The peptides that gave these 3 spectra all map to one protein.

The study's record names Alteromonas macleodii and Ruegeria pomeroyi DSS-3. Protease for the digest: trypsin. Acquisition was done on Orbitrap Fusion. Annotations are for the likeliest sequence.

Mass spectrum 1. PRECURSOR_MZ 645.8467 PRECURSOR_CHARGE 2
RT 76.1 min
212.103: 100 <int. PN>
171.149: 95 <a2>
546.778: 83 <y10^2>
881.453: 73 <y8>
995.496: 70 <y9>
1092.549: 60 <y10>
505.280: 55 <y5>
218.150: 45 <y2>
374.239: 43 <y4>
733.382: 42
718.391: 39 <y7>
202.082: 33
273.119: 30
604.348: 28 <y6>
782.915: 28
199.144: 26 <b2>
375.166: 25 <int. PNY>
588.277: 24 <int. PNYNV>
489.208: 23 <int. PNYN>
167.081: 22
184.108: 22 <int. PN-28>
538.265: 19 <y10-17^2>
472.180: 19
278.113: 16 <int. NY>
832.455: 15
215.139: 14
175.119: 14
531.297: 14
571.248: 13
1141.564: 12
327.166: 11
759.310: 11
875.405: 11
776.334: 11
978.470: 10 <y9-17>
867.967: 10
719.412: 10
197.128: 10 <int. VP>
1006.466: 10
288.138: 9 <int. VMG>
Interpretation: VVPNYNVMGVAK (confidence 99%)

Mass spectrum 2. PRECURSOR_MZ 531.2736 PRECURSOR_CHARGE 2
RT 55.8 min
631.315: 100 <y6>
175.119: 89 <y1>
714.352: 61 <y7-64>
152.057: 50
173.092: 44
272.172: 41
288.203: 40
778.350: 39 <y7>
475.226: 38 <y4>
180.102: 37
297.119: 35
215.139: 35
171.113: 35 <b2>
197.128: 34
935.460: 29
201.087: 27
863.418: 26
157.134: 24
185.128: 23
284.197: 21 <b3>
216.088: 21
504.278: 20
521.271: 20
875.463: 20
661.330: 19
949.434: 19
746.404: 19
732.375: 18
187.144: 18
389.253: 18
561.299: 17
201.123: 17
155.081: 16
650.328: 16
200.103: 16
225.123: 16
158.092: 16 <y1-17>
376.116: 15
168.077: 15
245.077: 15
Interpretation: GLIM[+15.9949]GVANDR (confidence 99%)

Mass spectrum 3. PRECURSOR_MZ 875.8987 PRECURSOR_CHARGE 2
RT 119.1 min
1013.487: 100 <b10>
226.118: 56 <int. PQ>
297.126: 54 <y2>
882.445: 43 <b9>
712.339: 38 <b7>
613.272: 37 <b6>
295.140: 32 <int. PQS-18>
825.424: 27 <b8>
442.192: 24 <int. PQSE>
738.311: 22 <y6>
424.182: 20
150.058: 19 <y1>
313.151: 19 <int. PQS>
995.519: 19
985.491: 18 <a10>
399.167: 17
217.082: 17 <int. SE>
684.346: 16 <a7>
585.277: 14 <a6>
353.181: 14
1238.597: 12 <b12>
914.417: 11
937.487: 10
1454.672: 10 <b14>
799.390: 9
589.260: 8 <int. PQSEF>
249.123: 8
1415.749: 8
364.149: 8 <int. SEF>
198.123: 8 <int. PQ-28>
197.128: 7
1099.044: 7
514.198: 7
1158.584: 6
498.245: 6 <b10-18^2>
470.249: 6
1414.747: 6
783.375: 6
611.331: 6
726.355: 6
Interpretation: VDGGFHVLGMPQSEFM (confidence 99%)

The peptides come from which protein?
Enoyl-[acyl-carrier-protein] reductase [NADH] (fabI-3, Q5LKE2, Ruegeria pomeroyi).

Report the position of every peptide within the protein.
GLIMGVANDR (10-19), VVPNYNVMGVAK (153-164), VDGGFHVLGMPQSEFM (248-263).

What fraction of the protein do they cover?
Coverage: 38 of 263 residues, 14%.